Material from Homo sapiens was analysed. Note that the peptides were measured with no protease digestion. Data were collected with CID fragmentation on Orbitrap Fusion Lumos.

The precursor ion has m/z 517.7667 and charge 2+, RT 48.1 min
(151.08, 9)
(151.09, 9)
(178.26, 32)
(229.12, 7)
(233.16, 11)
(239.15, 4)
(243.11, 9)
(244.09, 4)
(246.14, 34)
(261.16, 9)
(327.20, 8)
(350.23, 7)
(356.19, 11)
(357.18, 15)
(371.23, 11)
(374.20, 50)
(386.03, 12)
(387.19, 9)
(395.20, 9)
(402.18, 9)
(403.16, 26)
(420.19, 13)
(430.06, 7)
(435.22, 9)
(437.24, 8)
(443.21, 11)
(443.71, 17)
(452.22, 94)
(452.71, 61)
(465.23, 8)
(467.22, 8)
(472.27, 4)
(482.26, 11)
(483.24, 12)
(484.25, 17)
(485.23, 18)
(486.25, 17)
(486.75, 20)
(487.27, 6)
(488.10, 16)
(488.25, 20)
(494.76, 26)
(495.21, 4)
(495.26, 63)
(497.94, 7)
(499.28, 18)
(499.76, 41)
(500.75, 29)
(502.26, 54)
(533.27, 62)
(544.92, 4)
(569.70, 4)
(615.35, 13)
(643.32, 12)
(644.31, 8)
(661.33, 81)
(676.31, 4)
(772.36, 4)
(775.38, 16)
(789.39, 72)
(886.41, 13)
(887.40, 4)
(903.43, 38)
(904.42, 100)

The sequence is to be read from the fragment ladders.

The neutral mass of the precursor (m/z 517.7667, 2+) is 1033.519 Da.

y series (read from the C-terminus; start 19.018, water plus a proton):
y2 246.14: +227.12 = a gap that fits A + R, or L/I + N, or Q + V (order open)
y3 374.20: +128.06 = Q
y4 502.26: +128.06 = Q
y5 615.35: +113.09 = L/I
What remains between the final y ion and the whole peptide (MH+)? 419.18 = an unresolved gap

Here is the b series, read from the N-terminus and starting from a proton (1.007):
b? 420.19: +419.18 = an unresolved gap
b? 533.27: +113.08 = L/I
b? 661.33: +128.06 = Q
b? 789.39: +128.06 = Q
b? 903.43: +114.04 = N
End of the b ladder to MH+ - H2O: 113.09 = L/I

What the steps support is <gap 419.18>LQQNL; they leave the rest open. Each L may be isoleucine.

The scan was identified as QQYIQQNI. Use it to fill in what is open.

The gap of 419.18 is QQY, calculated 419.180.
Calculated mass 1033.519 Da; observed 1033.519 Da.

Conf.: 0.99
Peak annotations: 246.14 [y2 +NI] | 374.20 [y3 +Q] | 502.26 [y4 +Q] | 615.35 [y5 +I] | 420.19 [b3 +QQY] | 533.27 [b4 +I] | 661.33 [b5 +Q] | 789.39 [b6 +Q] | 903.43 [b7 +N] | 229.12 [y2-NH3] | 356.19 [y3-H2O] | 357.18 [y3-NH3] | 484.25 [y4-H2O] | 485.23 [y4-NH3] | 402.18 [b3-H2O] | 403.16 [b3-NH3] | 643.32 [b5-H2O] | 644.31 [b5-NH3] | 772.36 [b6-NH3] | 886.41 [b7-NH3]